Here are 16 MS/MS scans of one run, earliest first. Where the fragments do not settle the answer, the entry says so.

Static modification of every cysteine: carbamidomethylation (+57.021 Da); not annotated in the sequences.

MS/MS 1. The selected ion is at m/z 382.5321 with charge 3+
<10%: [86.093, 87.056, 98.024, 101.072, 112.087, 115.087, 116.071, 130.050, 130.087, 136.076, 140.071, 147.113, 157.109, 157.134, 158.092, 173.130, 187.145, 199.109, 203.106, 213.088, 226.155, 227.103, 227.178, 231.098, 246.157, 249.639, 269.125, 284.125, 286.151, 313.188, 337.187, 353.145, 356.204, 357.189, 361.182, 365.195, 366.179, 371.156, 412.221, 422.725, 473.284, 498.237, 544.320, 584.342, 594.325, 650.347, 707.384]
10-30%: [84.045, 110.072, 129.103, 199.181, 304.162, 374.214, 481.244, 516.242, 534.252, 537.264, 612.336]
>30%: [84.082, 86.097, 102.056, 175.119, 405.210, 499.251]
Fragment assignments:
y1	175.119
y2	304.162
y3	405.210
y3 2+	203.106
y4	534.252
b2	226.155
b4	412.221
b5	499.251
b6	612.336
y1-H2O	157.109
y1-NH3	158.092
y2-H2O	286.151
y4-H2O	516.242
b3-H2O	337.187
b5-H2O	481.244
b6-H2O	594.325
a6	584.342
int PE-CO	199.109
int ET-H2O	213.088
int PE	227.103
int ET	231.098
int PEG	284.125
int PEGS	371.156
imm(E-H2O)	84.045
imm(K-NH3)	84.082
imm(L/I)	86.097
imm(E)	102.056
imm(R-NH3)	112.087
Assignment: KPEGSLETER 99%
PTMs: none; Intensity explained: 70%

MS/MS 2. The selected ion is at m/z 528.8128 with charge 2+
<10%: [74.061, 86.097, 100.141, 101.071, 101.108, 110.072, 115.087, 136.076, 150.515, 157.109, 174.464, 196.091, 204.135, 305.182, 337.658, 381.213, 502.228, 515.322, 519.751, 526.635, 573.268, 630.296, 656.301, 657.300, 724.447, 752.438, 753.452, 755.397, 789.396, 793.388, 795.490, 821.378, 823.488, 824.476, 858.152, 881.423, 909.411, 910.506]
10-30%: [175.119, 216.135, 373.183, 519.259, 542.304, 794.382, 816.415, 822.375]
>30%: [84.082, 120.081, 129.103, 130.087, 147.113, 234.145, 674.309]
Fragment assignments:
y1	147.113
y2	234.145
y3	305.182
y5	515.322
b5	542.304
b7	752.438
b8	823.488
b9	910.506
y1-H2O	129.103
y1-NH3	130.087
y2-H2O	216.135
a7	724.447
imm(T)	74.061
imm(K-NH3)	84.082
imm(L/I)	86.097
imm(Q)	101.071
imm(K)	101.108
Assignment: RVQGTPLASK 90%
PTMs: none; Intensity explained: 55%

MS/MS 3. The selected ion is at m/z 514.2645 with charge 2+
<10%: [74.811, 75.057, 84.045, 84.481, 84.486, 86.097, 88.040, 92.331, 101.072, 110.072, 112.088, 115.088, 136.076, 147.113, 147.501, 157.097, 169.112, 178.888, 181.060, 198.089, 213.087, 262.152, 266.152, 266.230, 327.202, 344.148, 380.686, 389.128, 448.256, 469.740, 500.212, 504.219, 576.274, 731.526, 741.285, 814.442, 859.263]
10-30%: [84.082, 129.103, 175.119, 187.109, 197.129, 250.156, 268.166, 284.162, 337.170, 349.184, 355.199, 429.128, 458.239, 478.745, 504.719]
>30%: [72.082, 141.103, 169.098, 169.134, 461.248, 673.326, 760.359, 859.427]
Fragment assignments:
y1	175.119
y4	461.248
y5	576.274
y6	673.326
y6 2+	337.170
y7	760.359
y7 2+	380.686
y8	859.427
y9 2+	478.745
b2	169.098
b3	268.166
b4	355.199
y9-H2O 2+	469.740
b3-H2O	250.156
a2	141.103
a4	327.202
int PV-CO	169.134
int VS	187.109
int PV	197.129
int PD	213.087
int PVS-H2O	266.152
int PVS	284.162
imm(V)	72.082
imm(Q-NH3)	84.045
imm(D)	88.040
imm(Q)	101.072
imm(R-NH3)	112.088
Assignment: APVSPDSAQR 99%
PTMs: none; Intensity explained: 80%

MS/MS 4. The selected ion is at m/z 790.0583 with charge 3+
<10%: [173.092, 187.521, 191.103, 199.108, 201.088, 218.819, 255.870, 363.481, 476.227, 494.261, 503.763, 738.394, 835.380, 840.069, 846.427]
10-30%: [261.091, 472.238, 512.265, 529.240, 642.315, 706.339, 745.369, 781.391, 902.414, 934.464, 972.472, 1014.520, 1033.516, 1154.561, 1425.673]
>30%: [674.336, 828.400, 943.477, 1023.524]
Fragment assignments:
y4	476.227
y6	674.336
y7	745.369
y8	846.427
y9	943.477
y9 2+	472.238
y10	1014.520
b10	1023.524
b10 2+	512.265
b11	1154.561
b12 2+	642.315
b14	1425.673
y8-H2O	828.400
b9-H2O	934.464
int TA	173.092
int PT	199.108
int EA	201.088
int ME	261.091
Assignment: EGPRPLSQSAMEAAPTAPTDVDK 90%
PTMs: none; Intensity explained: 70%

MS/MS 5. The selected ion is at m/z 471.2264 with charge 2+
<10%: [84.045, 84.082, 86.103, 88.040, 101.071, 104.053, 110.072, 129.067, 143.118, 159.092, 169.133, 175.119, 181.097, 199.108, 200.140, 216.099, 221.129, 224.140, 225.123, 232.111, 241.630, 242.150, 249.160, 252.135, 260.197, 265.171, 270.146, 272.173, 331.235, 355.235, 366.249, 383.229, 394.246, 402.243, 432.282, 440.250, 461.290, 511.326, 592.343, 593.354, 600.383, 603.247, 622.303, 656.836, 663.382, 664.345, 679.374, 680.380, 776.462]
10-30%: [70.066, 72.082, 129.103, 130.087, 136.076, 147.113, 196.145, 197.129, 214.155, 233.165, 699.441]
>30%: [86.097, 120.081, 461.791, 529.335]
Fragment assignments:
y1	147.113
y2	260.197
b3	216.099
y1-H2O	129.103
y1-NH3	130.087
imm(K-NH3)	84.082
imm(L/I)	86.097
imm(D)	88.040
imm(M)	104.053
imm(F)	120.081
Assignment: SAGM[+15.9949]DGFLK 90%
PTMs: oxidation on M4; Intensity explained: 33%
Probable second peptide in the scan: QLGLPTALK, charge 2, m/z 470.80; its peaks: b2 242.150, y3 331.235, y4 432.282, y5 529.335, y7 699.441

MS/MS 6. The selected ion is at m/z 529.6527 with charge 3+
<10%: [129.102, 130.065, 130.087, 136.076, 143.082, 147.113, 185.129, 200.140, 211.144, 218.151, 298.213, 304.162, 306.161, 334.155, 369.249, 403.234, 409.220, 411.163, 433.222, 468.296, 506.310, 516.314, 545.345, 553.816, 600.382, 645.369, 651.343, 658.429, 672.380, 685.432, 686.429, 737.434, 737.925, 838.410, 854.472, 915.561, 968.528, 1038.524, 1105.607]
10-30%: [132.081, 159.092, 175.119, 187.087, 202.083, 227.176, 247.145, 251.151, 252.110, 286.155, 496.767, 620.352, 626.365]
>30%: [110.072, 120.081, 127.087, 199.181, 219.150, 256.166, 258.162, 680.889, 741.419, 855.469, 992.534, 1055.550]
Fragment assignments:
y1	175.119
y2	304.162
y3	403.234
y4	516.314
y6	741.419
y7	855.469
y8	992.534
y8 2+	496.767
y9	1105.607
y11 2+	645.369
y12 2+	680.889
y13 2+	737.434
b2	227.176
b3	298.213
b4	369.249
y2-H2O	286.155
y5-H2O	626.365
y12-NH3 2+	672.380
a2	199.181
int AA	143.082
int LA	185.129
int LH	251.151
int HN	252.110
int LAA	256.166
imm(H)	110.072
Assignment: LLAALLHNPQLVER 99%
PTMs: none; Intensity explained: 58%
Probable second peptide in the scan: VWFVSNIDGTHIAK, charge 3, m/z 529.62; its peaks: y1 147.113, y2 218.151, b3 433.222, y4 468.296, y8 854.472, y10 1055.550

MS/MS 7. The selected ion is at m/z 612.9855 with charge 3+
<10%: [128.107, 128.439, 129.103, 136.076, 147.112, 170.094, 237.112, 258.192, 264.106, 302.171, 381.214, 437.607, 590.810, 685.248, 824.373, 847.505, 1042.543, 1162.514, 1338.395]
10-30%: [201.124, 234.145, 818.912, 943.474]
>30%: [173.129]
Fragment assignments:
y1	147.112
y2	234.145
y3	381.214
y8	943.474
y9	1042.543
y14 2+	818.912
b2	201.124
b3	302.171
y1-H2O	129.103
a2	173.129
Assignment: SITVEQHVGNIFMFSK 90%
PTMs: none; Intensity explained: 75%

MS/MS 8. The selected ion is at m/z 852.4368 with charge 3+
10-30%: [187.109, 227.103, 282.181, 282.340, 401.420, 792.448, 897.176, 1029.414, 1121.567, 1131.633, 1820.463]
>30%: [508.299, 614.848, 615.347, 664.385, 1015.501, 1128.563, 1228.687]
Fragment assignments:
y4	508.299
y6	664.385
y7	792.448
y10	1131.633
y11	1228.687
y11 2+	614.848
y19 2+	1015.501
y21 2+	1128.563
b2	187.109
b3-H2O	282.181
int PE	227.103
Assignment: VSLPEPDSIACASPPELQGVPVHR 90%
PTMs: only the fixed ones; Intensity explained: 73%

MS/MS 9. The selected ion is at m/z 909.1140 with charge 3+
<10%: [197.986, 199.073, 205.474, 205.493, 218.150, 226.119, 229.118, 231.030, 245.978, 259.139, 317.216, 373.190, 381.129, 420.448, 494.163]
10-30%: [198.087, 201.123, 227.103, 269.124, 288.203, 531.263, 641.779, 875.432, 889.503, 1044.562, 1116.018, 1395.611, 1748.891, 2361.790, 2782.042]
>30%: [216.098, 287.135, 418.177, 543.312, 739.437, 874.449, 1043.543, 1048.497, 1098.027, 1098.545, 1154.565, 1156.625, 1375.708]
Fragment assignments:
y2	218.150
y3	317.216
y5	543.312
y7	739.437
y13	1375.708
y16 2+	874.449
y19 2+	1048.497
y20 2+	1098.027
y21 2+	1154.565
b2	216.098
b3	287.135
b4	418.177
b5	531.263
y2-NH3	201.123
b2-H2O	198.087
b2-NH3	199.073
b3-H2O	269.124
a3	259.139
int PQ	226.119
int PE	227.103
int EV	229.118
int LVC	373.190
Assignment: NTAMLVCSTPQFPHGVMDPVPEVAK 90%
PTMs: only the fixed ones; Intensity explained: 66%

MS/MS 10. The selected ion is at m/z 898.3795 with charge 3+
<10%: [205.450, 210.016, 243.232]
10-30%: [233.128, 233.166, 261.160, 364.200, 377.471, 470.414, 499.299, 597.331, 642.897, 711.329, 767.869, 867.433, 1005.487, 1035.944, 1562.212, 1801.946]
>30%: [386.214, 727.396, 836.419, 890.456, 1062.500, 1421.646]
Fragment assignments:
y3	386.214
y4	499.299
y6	727.396
y6 2+	364.200
y7	890.456
y8	1005.487
y9	1062.500
Assignment: VEDYEPYPDDGMGYGDYPMLPNR 90%
PTMs: none; Intensity explained: 52%

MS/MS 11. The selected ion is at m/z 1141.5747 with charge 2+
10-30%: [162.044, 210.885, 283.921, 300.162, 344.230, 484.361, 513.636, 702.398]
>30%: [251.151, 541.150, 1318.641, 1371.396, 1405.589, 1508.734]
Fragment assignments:
y13	1508.734
b2	251.151
Assignment: LHPESPLPEAFSYVGWEPAR 60%; alternatively anything else 40%

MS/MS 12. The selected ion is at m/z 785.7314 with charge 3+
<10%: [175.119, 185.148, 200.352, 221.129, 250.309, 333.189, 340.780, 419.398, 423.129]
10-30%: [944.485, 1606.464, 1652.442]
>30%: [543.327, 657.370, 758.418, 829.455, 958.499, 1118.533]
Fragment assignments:
y1	175.119
y3	333.189
y5	543.327
y6	657.370
y7	758.418
y8	829.455
y9	958.499
y10	1118.533
Assignment: GPITYSLAGTYICEATNPIGTR 90%
PTMs: only the fixed ones; Intensity explained: 80%

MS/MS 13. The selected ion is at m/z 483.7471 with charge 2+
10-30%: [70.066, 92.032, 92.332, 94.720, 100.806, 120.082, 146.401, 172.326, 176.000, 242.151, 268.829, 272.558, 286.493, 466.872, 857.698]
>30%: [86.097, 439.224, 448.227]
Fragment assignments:
b4	448.227
imm(L/I)	86.097
imm(F)	120.082
Assignment: VNSFACLR 60%; alternatively anything else 40%

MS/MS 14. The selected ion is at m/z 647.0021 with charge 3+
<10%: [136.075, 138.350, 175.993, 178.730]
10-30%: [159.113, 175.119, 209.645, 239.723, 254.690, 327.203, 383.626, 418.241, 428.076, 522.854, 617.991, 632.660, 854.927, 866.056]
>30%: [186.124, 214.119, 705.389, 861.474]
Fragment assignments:
y1	175.119
y4	418.241
y7	705.389
y9	861.474
b2	214.119
b3	327.203
y17-NH3 2+	854.927
a2	186.124
Assignment: NVIMFLGDGMGVSTVTAAR 90%
PTMs: none; Intensity explained: 62%

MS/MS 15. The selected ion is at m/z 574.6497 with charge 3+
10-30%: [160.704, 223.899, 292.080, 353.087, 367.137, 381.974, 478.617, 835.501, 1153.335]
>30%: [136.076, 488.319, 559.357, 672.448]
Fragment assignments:
y4	488.319
y5	559.357
y6	672.448
y7	835.501
imm(Y)	136.076
Assignment: TNDQMVVVYLASLIR 90%
PTMs: none; Intensity explained: 63%

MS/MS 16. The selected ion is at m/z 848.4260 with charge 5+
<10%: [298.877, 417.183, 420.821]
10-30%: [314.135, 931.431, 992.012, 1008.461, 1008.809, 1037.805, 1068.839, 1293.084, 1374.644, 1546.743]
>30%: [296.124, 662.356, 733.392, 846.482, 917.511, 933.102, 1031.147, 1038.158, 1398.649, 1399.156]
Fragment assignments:
y6	662.356
y7	733.392
y8	846.482
y9	917.511
b24 2+	1398.649
int PES-H2O	296.124
int PES	314.135
int GLMD	417.183
b24 2+ M+1	1399.156
Assignment: LVSAQFPIDHFTHIFIDEAGHCMEPESLVAIAGLMDVK 60%; alternatively anything else 40%

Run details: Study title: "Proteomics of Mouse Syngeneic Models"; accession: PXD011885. Sampled organism(s): Mus musculus. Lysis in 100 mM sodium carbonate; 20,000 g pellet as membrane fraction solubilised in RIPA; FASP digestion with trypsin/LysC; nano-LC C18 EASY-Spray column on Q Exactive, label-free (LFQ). Proteolysis: trypsin. Tandem mass spectra were obtained on Q Exactive by means of HCD fragmentation.